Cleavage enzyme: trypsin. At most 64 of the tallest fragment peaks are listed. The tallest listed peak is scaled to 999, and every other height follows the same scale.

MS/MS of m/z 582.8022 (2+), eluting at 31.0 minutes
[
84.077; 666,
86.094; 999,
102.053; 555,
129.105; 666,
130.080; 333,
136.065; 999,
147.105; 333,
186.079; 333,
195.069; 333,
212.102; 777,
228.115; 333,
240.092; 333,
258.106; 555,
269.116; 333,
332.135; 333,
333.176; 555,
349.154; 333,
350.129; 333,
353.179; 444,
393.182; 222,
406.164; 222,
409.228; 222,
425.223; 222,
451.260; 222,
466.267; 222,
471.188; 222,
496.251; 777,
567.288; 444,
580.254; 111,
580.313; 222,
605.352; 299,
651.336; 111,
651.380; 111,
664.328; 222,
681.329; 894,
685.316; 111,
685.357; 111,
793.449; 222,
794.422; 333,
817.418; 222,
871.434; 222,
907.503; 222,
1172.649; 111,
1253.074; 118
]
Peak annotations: y3 at 333.176, y4 at 496.251, y5 at 567.288, y6 at 681.329, y7 at 794.422, y8 at 907.503, b2 at 258.106, y1-H2O at 129.105, b3-H2O at 353.179, b4-H2O at 466.267, b5-H2O at 580.313, b6-H2O at 651.336, b8-H2O at 871.434, int(NAY) at 349.154
Peptide matches:
1. QELLNAYGEK 0.99
Modifications: none | Chemical formula: C51H81N13O18 | Monoisotopic mass: 1163.5823 Da | Bonds covered: 6 of 9 | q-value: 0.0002 | Precursor neutral mass: 1163.590 Da | Order not fixed by the main ion series: Q1-E2, G8-K10